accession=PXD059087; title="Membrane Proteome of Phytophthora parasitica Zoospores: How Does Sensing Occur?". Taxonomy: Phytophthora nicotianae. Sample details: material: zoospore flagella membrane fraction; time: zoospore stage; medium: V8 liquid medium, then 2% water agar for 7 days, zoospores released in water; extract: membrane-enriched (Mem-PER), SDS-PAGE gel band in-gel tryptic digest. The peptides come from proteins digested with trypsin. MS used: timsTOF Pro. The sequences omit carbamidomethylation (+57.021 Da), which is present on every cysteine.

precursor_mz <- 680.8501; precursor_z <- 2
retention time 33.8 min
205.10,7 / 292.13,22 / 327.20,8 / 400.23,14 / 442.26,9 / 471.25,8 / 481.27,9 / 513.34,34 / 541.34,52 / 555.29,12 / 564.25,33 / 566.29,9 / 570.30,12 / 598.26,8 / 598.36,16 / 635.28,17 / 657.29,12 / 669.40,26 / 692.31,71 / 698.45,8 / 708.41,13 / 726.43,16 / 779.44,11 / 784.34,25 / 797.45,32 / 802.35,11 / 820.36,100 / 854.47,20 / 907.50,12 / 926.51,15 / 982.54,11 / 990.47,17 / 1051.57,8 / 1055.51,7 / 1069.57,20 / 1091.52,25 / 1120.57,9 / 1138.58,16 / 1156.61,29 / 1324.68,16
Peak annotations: 292.13 [y2 +SW], 564.25 [y6], 635.28 [y7 +A], 692.31 [y8 +G], 820.36 [y10 +GA], 990.47 [y12 +GL], 1091.52 [y13 +T], 541.34 [b6], 598.36 [b7 +G], 669.40 [b8 +A], 797.45 [b10 +GA], 854.47 [b11 +G], 982.54 [b13 +AG], 1069.57 [b14 +S], 1156.61 [b15 +S], 802.35 [y10-H2O], 708.41 [b9-H2O], 779.44 [b10-H2O], 907.50 [b12-H2O], 1051.57 [b14-H2O], 1138.58 [b15-H2O], 513.34 [a6]
Likeliest peptide: GLVTGLGAGAGAGSSW (99%)
Molecular formula: C59H93N17O20
Precursor mass error: +5.4 ppm
Share of listed intensity explained: 75%
Cleavages seen: 11 of 15
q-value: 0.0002
Source protein: Uncharacterized protein (AM587_10014799, W2N935)
Measured neutral mass: 1359.686 Da
Termini: one end was not made by the enzyme